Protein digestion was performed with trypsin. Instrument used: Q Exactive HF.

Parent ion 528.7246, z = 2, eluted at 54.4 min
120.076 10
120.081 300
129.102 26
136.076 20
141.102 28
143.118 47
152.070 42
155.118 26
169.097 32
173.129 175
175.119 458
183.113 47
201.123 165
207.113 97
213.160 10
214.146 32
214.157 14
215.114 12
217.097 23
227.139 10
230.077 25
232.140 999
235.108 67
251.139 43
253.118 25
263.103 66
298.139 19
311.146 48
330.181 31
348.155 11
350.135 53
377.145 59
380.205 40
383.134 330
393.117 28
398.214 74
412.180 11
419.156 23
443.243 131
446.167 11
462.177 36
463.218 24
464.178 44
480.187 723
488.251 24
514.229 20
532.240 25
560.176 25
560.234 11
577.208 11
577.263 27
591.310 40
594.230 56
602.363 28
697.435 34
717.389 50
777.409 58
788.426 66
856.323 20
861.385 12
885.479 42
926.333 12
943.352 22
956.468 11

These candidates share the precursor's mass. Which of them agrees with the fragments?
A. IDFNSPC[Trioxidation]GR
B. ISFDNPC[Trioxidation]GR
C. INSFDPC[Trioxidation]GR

ISFDNPC[Trioxidation]GR (B).

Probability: 90%
Ions assigned: {"120.081": "imm F", "173.129": "a2", "175.119": "y1", "183.113": "b2-H2O", "201.123": "b2", "207.113": "internal-SF-CO", "215.114": "y2-NH3", "217.097": "internal-SF-H2O", "230.077": "internal-DN", "232.140": "y2", "235.108": "internal-SF", "263.103": "internal-FD", "330.181": "b3-H2O", "350.135": "internal-SFD", "377.145": "internal-FDN", "383.134": "y3", "462.177": "y4-H2O", "463.218": "b4", "464.178": "internal-SFDN", "480.187": "y4", "560.234": "b5-NH3", "577.208": "y5-NH3", "577.263": "b5", "594.230": "y5", "856.323": "y7", "926.333": "y8-NH3", "943.352": "y8"}